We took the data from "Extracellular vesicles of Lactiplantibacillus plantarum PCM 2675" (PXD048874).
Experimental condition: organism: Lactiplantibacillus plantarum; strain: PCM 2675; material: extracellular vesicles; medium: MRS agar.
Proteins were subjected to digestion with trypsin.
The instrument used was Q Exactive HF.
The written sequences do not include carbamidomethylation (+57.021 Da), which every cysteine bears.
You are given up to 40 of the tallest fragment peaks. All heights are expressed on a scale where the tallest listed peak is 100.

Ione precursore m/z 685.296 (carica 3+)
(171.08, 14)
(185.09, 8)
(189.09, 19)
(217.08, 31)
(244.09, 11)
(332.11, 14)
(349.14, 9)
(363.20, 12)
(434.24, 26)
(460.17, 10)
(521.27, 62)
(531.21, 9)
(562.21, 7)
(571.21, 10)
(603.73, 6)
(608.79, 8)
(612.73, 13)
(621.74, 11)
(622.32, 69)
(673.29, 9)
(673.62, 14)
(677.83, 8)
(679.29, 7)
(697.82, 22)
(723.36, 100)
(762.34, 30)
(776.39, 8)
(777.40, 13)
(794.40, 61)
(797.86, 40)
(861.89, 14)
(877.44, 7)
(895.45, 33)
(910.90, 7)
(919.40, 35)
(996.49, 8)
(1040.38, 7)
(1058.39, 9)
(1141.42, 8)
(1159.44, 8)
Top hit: TDDQAESTSTTTATTSATSR and a sodium ion in place of a proton (+21.982 Da), position not fixed by the fragments 90%
Marked peaks:
(171.08, 14) <?>
(185.09, 8) <?>
(189.09, 19) <a2+>
(217.08, 31) <b2+>
(244.09, 11) <internal-DQ>
(332.11, 14) <b3+>
(349.14, 9) <?>
(363.20, 12) <y3+>
(434.24, 26) <y4+>
(460.17, 10) <b4+>
(521.27, 62) <y5+>
(531.21, 9) <b5+>
(562.21, 7) <?>
(571.21, 10) <?>
(603.73, 6) <?>
(608.79, 8) <?>
(612.73, 13) <?>
(621.74, 11) <?>
(622.32, 69) <y6+>
(673.29, 9) <?>
(673.62, 14) <?>
(677.83, 8) <y14-H2O++>
(679.29, 7) <precursor-H2O+++>
(697.82, 22) <?>
(723.36, 100) <y7+>
(762.34, 30) <y15++>
(776.39, 8) <y8-H2O+>
(777.40, 13) <?>
(794.40, 61) <y8+>
(797.86, 40) <y16++>
(861.89, 14) <y17++>
(877.44, 7) <y9-H2O+>
(895.45, 33) <y9+>
(910.90, 7) <y18-NH3++>
(919.40, 35) <y18++>
(996.49, 8) <y10+>
(1040.38, 7) <b10-H2O+>
(1058.39, 9) <b10+>
(1141.42, 8) <b11-H2O+>
(1159.44, 8) <b11+>